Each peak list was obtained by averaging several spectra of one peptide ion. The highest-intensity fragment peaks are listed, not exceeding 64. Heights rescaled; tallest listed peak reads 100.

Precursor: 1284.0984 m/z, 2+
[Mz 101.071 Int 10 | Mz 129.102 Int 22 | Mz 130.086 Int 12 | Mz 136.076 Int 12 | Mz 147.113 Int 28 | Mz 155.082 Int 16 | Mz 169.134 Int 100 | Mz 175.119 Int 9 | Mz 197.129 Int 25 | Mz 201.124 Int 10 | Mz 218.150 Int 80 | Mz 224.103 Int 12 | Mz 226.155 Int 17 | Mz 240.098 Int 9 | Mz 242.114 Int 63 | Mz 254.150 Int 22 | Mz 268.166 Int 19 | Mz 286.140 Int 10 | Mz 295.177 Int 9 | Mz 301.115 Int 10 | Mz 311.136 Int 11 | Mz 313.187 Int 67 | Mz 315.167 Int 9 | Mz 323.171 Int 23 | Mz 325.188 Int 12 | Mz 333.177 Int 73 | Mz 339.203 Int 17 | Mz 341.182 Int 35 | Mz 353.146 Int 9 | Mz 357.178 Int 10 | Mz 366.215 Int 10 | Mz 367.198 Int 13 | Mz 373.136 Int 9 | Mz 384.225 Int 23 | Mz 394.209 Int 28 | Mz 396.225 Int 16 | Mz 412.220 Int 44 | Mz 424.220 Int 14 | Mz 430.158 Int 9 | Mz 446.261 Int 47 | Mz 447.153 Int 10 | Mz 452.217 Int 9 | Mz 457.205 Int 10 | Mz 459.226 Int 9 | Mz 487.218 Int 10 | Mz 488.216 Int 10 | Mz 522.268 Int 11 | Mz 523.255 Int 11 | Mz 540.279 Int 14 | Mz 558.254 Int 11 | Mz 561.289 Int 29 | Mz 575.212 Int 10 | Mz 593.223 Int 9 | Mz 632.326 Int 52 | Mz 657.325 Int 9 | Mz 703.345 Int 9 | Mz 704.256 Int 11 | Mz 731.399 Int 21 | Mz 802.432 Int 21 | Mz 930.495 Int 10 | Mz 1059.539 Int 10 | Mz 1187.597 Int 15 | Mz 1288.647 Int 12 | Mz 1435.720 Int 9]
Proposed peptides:
1. SGPVAQYGDQEFTGAEQAVADIN[Deamidated]AK, 99%
Molecular formula: C110H167N29O42
Share of listed intensity explained: 83%
Bond coverage: 18 of 24
Residues the ladder does not order: S1-P3, G8-E11, G14-A15
Assigned peaks: PV-CO internal 169.13; y2 218.15; y3 333.18; a4 313.19; b3 242.11; y6 632.33; y4 446.26; b5 412.22; b4 341.18; y5 561.29; y1 147.11; b5-H2O 394.21; PV internal 197.13; a5 384.23; b4-H2O 323.17; y1-H2O 129.10; GPV internal 254.15; y7 731.40; y8 802.43; PVA internal 268.17; PVAQ internal 396.23; GP internal 155.08; y12 1187.60; b6 540.28; b3-H2O 224.10; y13 1288.65; imm(Y) 136.08; y1-NH3 130.09; GPVA internal 325.19; b6-H2O 522.27; b6-NH3 523.26; y10 1059.54; y9 930.50; AVAD internal 357.18; VAD internal 286.14; imm(Q) 101.07; y2-NH3 201.12; GDQ internal 301.12; DQE internal 373.14; y3-H2O 315.17; y14 1435.72; b7 703.35; GDQE internal 430.16

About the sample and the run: The origin of the sample is Escherichia coli. Precursor fragmentation: HCD.